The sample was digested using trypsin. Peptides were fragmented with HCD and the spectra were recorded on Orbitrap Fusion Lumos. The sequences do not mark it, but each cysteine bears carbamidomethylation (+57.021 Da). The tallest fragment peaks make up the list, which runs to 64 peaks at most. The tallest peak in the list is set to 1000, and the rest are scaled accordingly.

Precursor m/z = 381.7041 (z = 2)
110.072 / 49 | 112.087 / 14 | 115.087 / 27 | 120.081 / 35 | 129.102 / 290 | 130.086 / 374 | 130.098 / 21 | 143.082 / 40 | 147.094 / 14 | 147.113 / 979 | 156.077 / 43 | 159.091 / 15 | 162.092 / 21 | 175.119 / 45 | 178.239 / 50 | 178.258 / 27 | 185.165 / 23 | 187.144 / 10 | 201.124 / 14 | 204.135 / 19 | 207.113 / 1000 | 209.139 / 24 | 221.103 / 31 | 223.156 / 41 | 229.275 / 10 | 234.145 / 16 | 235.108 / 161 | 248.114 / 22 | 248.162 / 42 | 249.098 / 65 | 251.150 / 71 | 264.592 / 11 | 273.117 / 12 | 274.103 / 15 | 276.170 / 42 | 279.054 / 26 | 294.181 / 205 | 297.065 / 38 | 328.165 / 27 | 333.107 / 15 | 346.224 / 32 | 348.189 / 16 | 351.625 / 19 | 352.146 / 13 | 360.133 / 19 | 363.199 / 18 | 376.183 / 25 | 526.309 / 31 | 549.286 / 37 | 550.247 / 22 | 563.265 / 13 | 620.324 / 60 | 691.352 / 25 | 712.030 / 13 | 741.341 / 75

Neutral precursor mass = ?
Computed: 761.394 Da. Method: (m/z − 1.00728) × 2.

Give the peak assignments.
[(147.113, "y1"), (248.162, "y2"), (549.286, "y5"), (620.324, "y6"), (691.352, "y7"), (143.082, "b2"), (129.102, "y1-H2O"), (130.086, "y1-NH3"), (115.087, "a2"), (274.103, "internal ASD")]

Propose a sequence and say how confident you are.
AAASDVTK [fairly high]

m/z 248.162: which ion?
The ion y2 gives the peak at m/z 248.162; it corresponds to the last 2 residues (TK), charge 1+.